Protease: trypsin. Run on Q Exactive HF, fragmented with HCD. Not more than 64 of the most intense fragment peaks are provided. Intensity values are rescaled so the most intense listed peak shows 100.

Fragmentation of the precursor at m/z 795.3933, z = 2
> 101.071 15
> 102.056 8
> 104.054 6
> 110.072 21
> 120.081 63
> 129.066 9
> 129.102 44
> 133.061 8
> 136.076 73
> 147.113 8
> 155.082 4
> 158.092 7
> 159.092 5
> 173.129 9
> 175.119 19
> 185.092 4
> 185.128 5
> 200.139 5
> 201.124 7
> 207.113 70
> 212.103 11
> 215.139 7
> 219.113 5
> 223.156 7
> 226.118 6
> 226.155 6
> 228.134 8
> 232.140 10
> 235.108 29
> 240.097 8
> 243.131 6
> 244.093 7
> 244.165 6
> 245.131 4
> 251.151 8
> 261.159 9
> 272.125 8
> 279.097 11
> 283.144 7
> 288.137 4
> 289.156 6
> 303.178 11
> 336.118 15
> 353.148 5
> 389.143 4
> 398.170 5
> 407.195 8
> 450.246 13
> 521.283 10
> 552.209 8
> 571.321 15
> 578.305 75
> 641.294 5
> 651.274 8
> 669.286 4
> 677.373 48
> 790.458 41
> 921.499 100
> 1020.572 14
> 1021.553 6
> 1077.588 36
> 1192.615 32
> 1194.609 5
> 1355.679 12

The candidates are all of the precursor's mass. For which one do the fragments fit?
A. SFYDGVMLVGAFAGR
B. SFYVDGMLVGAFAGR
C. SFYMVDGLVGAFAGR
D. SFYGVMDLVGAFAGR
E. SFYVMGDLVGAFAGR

A fits best. Matching b and y ions: 16 for A, 14 for B, 12 for C, 12 for D and 12 for E.

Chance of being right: 99%
Peak assignments:
921.499 y(9)
578.305 y(6)
136.076 imm(Y)
207.113 a(2)
120.081 imm(F)
677.373 y(7)
790.458 y(8)
1077.588 y(11)
1192.615 y(12)
235.108 b(2)
175.119 y(1)
336.118 internal YDG
101.071 internal GA-CO
1020.572 y(10)
450.246 y(4)
1355.679 y(13)
279.097 internal YD
303.178 y(3)
232.140 y(2)
521.283 y(5)
129.066 internal GA
272.125 internal DGV
651.274 b(6)-H2O
228.134 internal VGA
552.209 b(5)-H2O
158.092 y(1)-NH3
104.054 imm(M)
641.294 a(6)
219.113 internal AF
398.170 b(3)
245.131 internal ML
669.286 b(6)
288.137 internal GVM